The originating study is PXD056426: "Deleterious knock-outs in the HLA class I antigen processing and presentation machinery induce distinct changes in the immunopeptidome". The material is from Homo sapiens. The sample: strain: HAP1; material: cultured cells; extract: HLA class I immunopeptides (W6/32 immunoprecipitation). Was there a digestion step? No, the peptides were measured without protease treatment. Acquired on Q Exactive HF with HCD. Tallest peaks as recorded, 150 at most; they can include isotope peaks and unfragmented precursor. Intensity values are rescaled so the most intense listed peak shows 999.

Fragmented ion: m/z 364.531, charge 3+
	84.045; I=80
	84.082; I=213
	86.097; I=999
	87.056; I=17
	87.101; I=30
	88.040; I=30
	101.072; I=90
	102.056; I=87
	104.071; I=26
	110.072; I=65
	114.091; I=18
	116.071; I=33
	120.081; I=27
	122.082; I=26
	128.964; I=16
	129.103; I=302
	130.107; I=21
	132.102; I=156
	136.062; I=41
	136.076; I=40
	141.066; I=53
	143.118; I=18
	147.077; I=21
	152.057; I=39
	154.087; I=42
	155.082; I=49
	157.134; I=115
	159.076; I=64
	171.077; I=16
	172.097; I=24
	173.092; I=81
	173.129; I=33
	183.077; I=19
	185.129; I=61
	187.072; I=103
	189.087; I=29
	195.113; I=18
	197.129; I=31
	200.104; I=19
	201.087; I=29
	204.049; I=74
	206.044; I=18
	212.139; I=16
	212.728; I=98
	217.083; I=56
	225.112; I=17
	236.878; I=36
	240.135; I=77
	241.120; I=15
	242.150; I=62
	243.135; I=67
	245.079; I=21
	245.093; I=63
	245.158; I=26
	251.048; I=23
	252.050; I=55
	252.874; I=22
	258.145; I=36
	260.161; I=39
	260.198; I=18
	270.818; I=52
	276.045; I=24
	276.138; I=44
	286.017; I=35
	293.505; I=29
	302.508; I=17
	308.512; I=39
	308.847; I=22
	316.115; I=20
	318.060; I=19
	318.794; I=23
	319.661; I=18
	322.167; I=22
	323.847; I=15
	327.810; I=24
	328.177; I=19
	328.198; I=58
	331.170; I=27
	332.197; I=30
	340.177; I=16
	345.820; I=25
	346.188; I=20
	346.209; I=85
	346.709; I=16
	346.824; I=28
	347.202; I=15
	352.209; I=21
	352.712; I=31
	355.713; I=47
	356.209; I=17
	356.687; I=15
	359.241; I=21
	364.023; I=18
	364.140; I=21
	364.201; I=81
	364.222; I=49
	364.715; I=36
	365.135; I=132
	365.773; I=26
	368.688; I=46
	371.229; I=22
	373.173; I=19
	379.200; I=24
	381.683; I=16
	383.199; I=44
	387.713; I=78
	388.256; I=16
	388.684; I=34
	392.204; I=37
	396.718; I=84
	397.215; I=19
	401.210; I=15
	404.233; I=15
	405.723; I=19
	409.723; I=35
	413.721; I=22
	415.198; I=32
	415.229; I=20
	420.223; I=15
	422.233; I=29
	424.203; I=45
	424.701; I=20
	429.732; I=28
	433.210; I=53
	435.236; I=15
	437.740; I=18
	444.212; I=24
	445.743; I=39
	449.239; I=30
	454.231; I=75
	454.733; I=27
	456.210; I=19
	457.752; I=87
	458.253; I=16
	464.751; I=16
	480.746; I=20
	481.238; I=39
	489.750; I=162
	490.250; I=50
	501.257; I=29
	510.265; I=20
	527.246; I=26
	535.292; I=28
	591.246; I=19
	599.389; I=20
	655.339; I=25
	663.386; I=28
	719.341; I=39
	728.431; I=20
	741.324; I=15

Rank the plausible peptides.
LADEKM[Oxidation]KQL
Confidence: very strong
Alternative assignments: none found

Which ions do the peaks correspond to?
86.097 [immonium L/I], 84.082 [immonium K-17], 489.750 [y8^2], 132.102 [y1], 157.134 [a2], 101.072 [immonium Q], 457.752 [y8-64^2], 102.056 [immonium E], 396.718 [y6^2], 84.045 [immonium E-18], 387.713 [y6-18^2], 454.231 [y7^2], 243.135 [y2-17], 242.150 [y2-18], 185.129 [b2], 490.250 [y8^2+i], 481.238 [y8-17^2], 260.161 [y2], 332.197 [y5^2], 88.040 [immonium D], 87.101 [immonium L/I+i], 422.233 [y7-64^2], 535.292 [y4], 663.386 [y5], 454.733 [y7^2+i], 444.212 [internal-ADEK], 371.229 [y3-17], 599.389 [y5-64], 728.431 [y6-64], 316.115 [internal-ADE], 480.746 [b8^2], 373.173 [internal-DEK], 114.091 [y1-18], 388.256 [y3], 458.253 [y8-64^2+i], 404.233 [internal-KM[Oxidation]K]

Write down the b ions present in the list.
b2 and b8.

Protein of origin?
E3 ubiquitin-protein ligase TRIM35 (TRIM35, Q9UPQ4), residues 219 to 227.